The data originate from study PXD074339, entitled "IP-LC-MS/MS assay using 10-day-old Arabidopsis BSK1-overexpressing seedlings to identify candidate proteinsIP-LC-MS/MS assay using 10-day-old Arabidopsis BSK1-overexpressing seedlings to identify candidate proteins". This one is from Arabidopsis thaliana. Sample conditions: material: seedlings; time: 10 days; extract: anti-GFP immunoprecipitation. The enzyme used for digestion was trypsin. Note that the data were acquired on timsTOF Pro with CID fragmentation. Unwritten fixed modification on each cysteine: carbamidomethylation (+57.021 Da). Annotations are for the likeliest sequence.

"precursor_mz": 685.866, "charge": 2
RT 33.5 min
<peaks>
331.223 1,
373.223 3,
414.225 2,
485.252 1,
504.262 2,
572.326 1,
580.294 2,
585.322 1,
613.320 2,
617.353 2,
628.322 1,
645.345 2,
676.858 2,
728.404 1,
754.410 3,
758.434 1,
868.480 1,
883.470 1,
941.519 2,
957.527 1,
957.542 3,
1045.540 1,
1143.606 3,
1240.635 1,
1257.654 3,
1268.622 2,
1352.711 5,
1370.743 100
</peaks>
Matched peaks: 1370.74 [prec], 1143.61 [y10], 1257.65 [y11], 645.35 [y6], 676.86 [prec-H2O 2+], 613.32 [b5], 628.32 [y6-NH3], 868.48 [y8-H2O], 758.43 [y7], 1240.64 [y11-NH3], 331.22 [y2], 957.53 [y9], 485.25 [b4]
Top hit: LNWAQLGAGERR, 90%
Mods: none
Explained intensity: 79%
Bond coverage: 7 of 11
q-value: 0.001